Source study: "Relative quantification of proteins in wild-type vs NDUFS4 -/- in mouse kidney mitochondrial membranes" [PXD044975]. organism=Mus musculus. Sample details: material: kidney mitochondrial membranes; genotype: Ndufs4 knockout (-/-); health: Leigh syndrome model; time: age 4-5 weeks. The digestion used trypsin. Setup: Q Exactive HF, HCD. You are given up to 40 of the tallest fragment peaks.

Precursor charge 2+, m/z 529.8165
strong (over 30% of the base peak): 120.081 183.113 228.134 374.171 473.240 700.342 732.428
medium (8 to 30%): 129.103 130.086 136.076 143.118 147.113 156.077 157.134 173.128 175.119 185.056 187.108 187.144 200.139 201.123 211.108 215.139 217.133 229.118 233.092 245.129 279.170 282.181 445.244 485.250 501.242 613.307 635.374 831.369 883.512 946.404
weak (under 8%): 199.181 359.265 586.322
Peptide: LNVPFEVIK
Certainty: almost certain, 99%
Mods: none; Molecular formula: C51H83N11O13; Theoretical neutral mass: 1057.6172 Da; Precursor error: +1.2 ppm; Matched intensity: 46%; Bonds covered: 5 of 8; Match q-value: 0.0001; Taxon: Mus musculus; Precursor neutral mass: 1057.618 Da; Specificity: one end was not made by the enzyme
Ion assignments: immonium F at 120.081, y(1)-H2O at 129.103, y(1)-NH3 at 130.086, y(1) at 147.113, a(2) at 200.139, b(2)-NH3 at 211.108, b(2) at 228.134, y(3) at 359.265, internal PFE at 374.171, internal VPFE at 473.240, internal PFEVI at 586.322, y(5) at 635.374, y(6) at 732.428